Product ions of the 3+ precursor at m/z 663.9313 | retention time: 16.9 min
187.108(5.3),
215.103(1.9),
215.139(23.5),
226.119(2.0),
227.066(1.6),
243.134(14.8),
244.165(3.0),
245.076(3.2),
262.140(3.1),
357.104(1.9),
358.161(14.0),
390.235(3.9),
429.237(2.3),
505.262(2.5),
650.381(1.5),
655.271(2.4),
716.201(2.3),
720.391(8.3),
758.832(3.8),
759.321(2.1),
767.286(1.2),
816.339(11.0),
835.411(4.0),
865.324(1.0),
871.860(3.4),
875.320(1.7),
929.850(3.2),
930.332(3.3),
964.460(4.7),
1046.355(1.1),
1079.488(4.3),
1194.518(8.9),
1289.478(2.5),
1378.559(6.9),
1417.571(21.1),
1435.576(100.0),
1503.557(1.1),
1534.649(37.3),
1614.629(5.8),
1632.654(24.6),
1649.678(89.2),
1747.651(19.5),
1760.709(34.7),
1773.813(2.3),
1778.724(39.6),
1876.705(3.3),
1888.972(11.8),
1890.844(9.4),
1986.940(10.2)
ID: IEDVGS(+79.97)DDDEDSKDKDK (prob. 99%)
Calculated monoisotopic mass: 1988.7736 Da; Precursor error: -0.8 ppm; Share of listed intensity explained: 73%; Cleavages seen: 13 of 16; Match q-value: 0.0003; Stretches of unproven order: G5-S6, S12-K13, D16-K17
Ions assigned:
187.108(5.3) y3-17^2,
215.103(1.9) int. DV,
215.139(23.5) a2,
226.119(2.0) n/a,
227.066(1.6) int. ED-18,
243.134(14.8) b2,
244.165(3.0) n/a,
245.076(3.2) int. ED,
262.140(3.1) y2,
357.104(1.9) n/a,
358.161(14.0) b3,
390.235(3.9) y3,
429.237(2.3) n/a,
505.262(2.5) y4,
650.381(1.5) n/a,
655.271(2.4) y11^2,
716.201(2.3) n/a,
720.391(8.3) y6,
758.832(3.8) n/a,
759.321(2.1) n/a,
767.286(1.2) y13^2,
816.339(11.0) n/a,
835.411(4.0) y7,
865.324(1.0) y15-18^2,
871.860(3.4) n/a,
875.320(1.7) n/a,
929.850(3.2) y16-18^2,
930.332(3.3) y16-17^2,
964.460(4.7) y8,
1046.355(1.1) n/a,
1079.488(4.3) y9,
1194.518(8.9) y10,
1289.478(2.5) n/a,
1378.559(6.9) y12-98,
1417.571(21.1) n/a,
1435.576(100.0) y13-98,
1503.557(1.1) n/a,
1534.649(37.3) y14-98,
1614.629(5.8) y14-18,
1632.654(24.6) n/a,
1649.678(89.2) y15-98,
1747.651(19.5) y15,
1760.709(34.7) n/a,
1773.813(2.3) n/a,
1778.724(39.6) y16-98,
1876.705(3.3) y16,
1888.972(11.8) n/a,
1890.844(9.4) n/a,
1986.940(10.2) n/a

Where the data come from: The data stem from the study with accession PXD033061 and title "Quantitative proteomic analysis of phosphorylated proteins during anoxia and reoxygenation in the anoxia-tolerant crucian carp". The sample analysed here came from Carassius carassius. Sample conditions: material: brain; extract: phosphopeptides (TiO2 enrichment). For digestion, trypsin was used. Acquisition instrument: Q Exactive.